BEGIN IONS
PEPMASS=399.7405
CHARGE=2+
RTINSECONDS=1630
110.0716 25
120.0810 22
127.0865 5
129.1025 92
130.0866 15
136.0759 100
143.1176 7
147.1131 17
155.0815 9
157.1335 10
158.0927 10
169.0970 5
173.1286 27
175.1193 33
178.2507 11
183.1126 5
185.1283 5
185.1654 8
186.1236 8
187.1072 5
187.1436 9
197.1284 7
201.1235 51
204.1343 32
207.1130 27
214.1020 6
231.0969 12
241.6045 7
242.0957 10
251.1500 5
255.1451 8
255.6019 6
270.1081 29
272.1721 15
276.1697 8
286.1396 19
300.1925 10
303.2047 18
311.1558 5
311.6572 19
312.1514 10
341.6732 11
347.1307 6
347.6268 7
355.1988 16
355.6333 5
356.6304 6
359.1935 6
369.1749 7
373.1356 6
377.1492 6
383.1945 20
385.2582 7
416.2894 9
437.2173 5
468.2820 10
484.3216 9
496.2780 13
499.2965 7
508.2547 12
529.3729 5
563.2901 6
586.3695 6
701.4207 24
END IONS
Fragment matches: 129.1025 y1-18, 204.1343 y2, 270.1081 b3, 701.4207 y7, 383.1945 b4, 286.1396 int(GDI), 303.2047 y3, 147.1131 y1, 355.1988 a4, 130.0866 y1-17, 496.2780 b5, 468.2820 a5, 416.2894 y4, 155.0815 b2, 186.1236 y2-18, 127.0865 a2, 187.1072 y2-17, 529.3729 y5
Peptide call: PGDILVGK (confidence 99%)
PTMs: none; Calculated mass: 797.4647 Da; Precursor mass error: +2.2 ppm; Intensity explained: 37%; Backbone bonds with an ion: 7 of 7; Observed mass: 797.466 Da; Residues the ladder does not order: none

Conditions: This one is from Moorella thermoacetica ATCC 39073. Protease: trypsin. How were the spectra acquired? On Orbitrap Fusion Lumos, using HCD.